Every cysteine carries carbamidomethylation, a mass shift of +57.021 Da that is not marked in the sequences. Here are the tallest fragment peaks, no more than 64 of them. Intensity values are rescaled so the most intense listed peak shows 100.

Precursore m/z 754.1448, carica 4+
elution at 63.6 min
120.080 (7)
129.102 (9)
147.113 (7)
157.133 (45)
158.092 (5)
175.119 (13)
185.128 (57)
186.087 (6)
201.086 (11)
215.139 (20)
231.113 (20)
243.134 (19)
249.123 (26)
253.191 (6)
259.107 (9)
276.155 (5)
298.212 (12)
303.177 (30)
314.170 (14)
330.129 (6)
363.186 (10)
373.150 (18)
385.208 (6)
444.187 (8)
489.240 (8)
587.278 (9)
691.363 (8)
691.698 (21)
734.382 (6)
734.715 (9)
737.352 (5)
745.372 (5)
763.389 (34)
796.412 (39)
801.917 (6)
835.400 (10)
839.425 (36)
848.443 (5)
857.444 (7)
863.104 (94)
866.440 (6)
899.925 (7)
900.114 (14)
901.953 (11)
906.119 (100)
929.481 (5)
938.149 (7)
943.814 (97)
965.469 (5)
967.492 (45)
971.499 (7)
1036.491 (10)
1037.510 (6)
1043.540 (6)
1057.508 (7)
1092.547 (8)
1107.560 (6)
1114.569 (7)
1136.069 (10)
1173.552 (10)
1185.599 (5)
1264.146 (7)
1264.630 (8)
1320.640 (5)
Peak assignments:
| m/z | ion |
|---|---|
| 157.133 | a2 |
| 158.092 | y1-NH3 |
| 175.119 | y1 |
| 185.128 | b2 |
| 201.086 | EA internal |
| 215.139 | LE-CO internal |
| 243.134 | LE internal |
| 298.212 | b3 |
| 303.177 | y2 |
| 314.170 | ALE internal |
| 330.129 | EAE internal |
| 385.208 | ALEA internal |
| 489.240 | y4 |
| 691.363 | y18 3+ |
| 734.382 | y19 3+ |
| 734.715 | y19 3+ 13C |
| 745.372 | y13 2+ |
| 763.389 | y20 3+ |
| 796.412 | y21 3+ |
| 801.917 | y14 2+ |
| 839.425 | y22 3+ |
| 863.104 | y23 3+ |
| 866.440 | y15 2+ |
| 901.953 | y16 2+ |
| 906.119 | y24 3+ |
| 943.814 | y25 3+ |
| 967.492 | y26 3+ |
| 1057.508 | y9-NH3 |
| 1092.547 | y19-NH3 2+ |
| 1136.069 | y20-NH3 2+ |
| 1185.599 | y21-NH3 2+ |
Peptide candidates:
  LALEAEVSELRAELSSLQTARQEGEQR [0.99]
Mods: none | Calculated mass: 3012.5476 Da | Backbone bonds with an ion: 16 of 26 | Organism: Homo sapiens | Measured neutral mass: 3012.550 Da | Residues whose order the peaks leave open: L10-R11, S15-E23, G24-E25

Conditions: The specimen is from Homo sapiens. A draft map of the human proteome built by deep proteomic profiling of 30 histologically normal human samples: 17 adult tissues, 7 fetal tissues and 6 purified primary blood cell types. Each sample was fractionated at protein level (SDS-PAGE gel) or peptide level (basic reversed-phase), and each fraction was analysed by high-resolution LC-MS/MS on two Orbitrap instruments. Experimental condition: clinical group: histologically normal; time: fetal; material: heart; extract: basic reversed-phase peptide fractionation; method: basic reversed-phase fractionation, LTQ Orbitrap Elite; fraction: 05. The proteins were cleaved with trypsin. Peptide fragmentation: HCD.